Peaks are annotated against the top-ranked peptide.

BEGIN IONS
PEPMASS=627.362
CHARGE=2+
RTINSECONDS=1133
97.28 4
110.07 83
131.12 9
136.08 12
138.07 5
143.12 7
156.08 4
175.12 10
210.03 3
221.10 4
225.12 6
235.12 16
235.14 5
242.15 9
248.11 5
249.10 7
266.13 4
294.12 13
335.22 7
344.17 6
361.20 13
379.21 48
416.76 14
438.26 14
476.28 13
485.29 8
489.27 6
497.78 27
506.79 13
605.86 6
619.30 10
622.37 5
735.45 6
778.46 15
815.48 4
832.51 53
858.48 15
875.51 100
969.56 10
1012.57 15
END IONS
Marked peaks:
175.12 → y1+ +R
622.37 → y4+ +YK[Carbamyl]L
778.46 → y6+ +GV
875.51 → y7+ +P
438.26 → y7++
1012.57 → y8+ +H
506.79 → y8++
242.15 → b2+ +IQ
379.21 → b3+ +H
858.48 → y7-NH3+
225.12 → b2-NH3+
361.20 → b3-H2O+
235.12 → int HP
266.13 → int QH
110.07 → immonium H
136.08 → immonium Y
First choice: IQHPGVYK[Carbamyl]LR - very likely, 85%
Mods: carbamylation on K8
Calculated mass: 1252.7040 Da
Backbone bonds with an ion: 5 of 9
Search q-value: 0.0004
Protein's organism: Candidatus Nitrospira
Measured neutral mass: 1252.709 Da

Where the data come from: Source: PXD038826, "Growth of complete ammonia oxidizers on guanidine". The sample under study is from Candidatus Nitrospira inopinata. For digestion, trypsin was used. Acquisition details: instrument Q Exactive HF, fragmentation HCD.